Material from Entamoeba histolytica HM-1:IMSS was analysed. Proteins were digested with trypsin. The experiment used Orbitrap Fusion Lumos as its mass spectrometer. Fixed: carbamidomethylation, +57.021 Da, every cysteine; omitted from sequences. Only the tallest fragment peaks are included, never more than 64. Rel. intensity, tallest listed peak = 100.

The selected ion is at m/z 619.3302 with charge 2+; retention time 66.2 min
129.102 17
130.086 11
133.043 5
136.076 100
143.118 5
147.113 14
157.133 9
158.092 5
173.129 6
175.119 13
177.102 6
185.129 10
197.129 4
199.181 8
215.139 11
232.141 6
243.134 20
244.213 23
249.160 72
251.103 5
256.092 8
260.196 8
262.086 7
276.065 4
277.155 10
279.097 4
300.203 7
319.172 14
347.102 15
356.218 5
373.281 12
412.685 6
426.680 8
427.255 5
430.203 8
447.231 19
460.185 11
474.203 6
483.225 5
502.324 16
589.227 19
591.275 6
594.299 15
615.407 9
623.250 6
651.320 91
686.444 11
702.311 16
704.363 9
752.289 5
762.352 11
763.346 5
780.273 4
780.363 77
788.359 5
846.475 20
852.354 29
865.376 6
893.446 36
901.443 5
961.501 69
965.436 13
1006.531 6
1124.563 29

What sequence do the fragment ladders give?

Converting the precursor at m/z 619.3302 (2+) to neutral mass gives 1236.646 Da.

y ladder (C-terminus first), start = water + proton (19.018):
y1 147.113: +128.095 = K
y2 260.196: +113.083 = L/I
y3 373.281: +113.085 = L/I
y4 502.324: +129.043 = E
y5 615.407: +113.083 = L/I
y6 686.444: +71.037 = A
y7 846.475: +160.031 = C(+57.02)
y8 961.501: +115.026 = D
y9 1124.563: +163.062 = Y
Remainder from the last y ion to MH+: 113.09 = L/I

b ladder from the N-terminus, baseline proton = 1.007:
b2 277.155: +276.148 = a gap that could be L/I + Y
b? 623.250: +346.095 = a gap that could be C(+57.02) + W
b? 865.376: +242.126 = a gap that could be E + L/I, or K + N
Step from the final b ion to the whole peptide (MH+ - H2O): 354.27 = an unresolved gap

We match the spectrum to IYDCAIELIK, calculated mass 1236.642 Da. The steps do not tell L from I, so the letters chosen there are not shown by the ladders.

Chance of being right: 0.99
Fragment assignments:
| m/z | ion |
|---|---|
| 136.076 | imm(Y) |
| 249.160 | a_2 |
| 961.501 | y_8 |
| 1124.563 | y_9 |
| 846.475 | y_7 |
| 129.102 | y_1-H2O |
| 502.324 | y_4 |
| 347.102 | int(DCA) |
| 147.113 | y_1 |
| 373.281 | y_3 |
| 130.086 | y_1-NH3 |
| 686.444 | y_6 |
| 460.185 | int(DCAI) |
| 277.155 | b_2 |
| 615.407 | y_5 |
| 260.196 | y_2 |
| 865.376 | b_7 |
| 623.250 | b_5 |
| 474.203 | int(CAIE) |
| 427.255 | int(AIEL) |
| 356.218 | int(IEL) |
| 133.043 | imm(C(cam)) |
Probable second peptide in the scan: NM[+15.9949]KFDEALLEGFQSGR, charge 3, m/z 619.97; its peaks: y_1 175.119, y_2 232.141, b_2 262.086, y_3 319.172, y_4 447.231, y_5 594.299, y_6 651.320, y_7 780.363, b_7 852.354, y_8 893.446, b_8 965.436, y_9 1006.531